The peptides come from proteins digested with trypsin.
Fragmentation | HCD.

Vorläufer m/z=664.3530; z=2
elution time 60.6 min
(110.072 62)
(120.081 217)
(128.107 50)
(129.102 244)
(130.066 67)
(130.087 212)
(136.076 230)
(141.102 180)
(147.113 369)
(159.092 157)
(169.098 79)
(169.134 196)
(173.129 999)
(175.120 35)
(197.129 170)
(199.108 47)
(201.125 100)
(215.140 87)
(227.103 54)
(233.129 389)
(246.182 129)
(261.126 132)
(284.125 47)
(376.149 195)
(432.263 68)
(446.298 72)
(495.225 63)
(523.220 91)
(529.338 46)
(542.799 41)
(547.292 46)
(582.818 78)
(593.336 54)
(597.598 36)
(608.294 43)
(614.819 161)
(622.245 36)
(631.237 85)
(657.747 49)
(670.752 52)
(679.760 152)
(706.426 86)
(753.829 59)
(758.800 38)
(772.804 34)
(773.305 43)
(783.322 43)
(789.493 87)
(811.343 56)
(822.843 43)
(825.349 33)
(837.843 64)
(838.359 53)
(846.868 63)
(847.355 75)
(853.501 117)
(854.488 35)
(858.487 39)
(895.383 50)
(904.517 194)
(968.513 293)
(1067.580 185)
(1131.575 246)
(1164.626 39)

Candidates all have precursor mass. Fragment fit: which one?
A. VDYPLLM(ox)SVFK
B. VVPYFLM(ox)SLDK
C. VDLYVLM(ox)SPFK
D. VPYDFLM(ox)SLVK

D, that is, VPYDFLM(ox)SLVK. The counts of b and y ions that match are 3 for A, 2 for B, 2 for C and 8 for D.

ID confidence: very high, 99%
Peak labels:
  147.113 y1
  968.513 y8
  1131.575 y9
  129.102 y1-18
  136.076 imm Y
  120.081 imm F
  130.087 y1-17
  169.134 a2
  376.149 internal-PYD
  904.517 y8-64
  1067.580 y9-64
  197.129 b2
  614.819 y10^2+
  246.182 y2
  523.220 internal-PYDF
  789.493 y7-64
  582.818 y10-64^2+
  446.298 y4
  495.225 internal-FLM(ox)S
  593.336 y5
  529.338 y5-64
  1164.626 y10-64